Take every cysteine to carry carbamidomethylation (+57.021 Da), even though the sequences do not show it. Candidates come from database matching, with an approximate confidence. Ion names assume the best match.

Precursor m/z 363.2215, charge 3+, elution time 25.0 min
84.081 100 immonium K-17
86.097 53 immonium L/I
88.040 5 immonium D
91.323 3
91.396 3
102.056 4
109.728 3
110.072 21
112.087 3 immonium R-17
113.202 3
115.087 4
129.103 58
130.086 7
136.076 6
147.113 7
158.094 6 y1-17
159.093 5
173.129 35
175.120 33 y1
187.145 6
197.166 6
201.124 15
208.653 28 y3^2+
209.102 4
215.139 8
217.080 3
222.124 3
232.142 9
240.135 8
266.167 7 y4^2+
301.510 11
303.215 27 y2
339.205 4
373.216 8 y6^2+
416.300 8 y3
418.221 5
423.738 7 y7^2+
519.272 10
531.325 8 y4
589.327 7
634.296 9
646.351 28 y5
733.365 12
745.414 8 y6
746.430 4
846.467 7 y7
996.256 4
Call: KLTVDDLKR
Certainty: high
Mods: none; Intensity explained: 54%; Bonds covered: 7 of 8; Protein match: Pyruvate dehydrogenase E1 component (aceE, A0ABY6I4J5); Position in protein: 426-434; Taxon: Streptomyces peucetius; Precursor neutral mass: 1086.643 Da; Residues the ladder does not order: K1-L2
Another precursor seems to contribute: VEKVDTWGR (3+, m/z 363.86): 232.142 [y2], 418.221 [y3], 519.272 [y4], 634.296 [y5], 733.365 [y6]

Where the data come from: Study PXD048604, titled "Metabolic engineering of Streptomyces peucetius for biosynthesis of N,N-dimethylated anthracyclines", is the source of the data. Organism of origin: Streptomyces peucetius subsp. caesius. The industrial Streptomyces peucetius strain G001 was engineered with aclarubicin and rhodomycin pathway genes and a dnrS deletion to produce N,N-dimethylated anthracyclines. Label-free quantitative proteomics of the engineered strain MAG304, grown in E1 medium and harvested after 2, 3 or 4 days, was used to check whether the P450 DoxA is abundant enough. Cleavage enzyme: trypsin. Acquisition details: instrument Q Exactive HF, fragmentation HCD.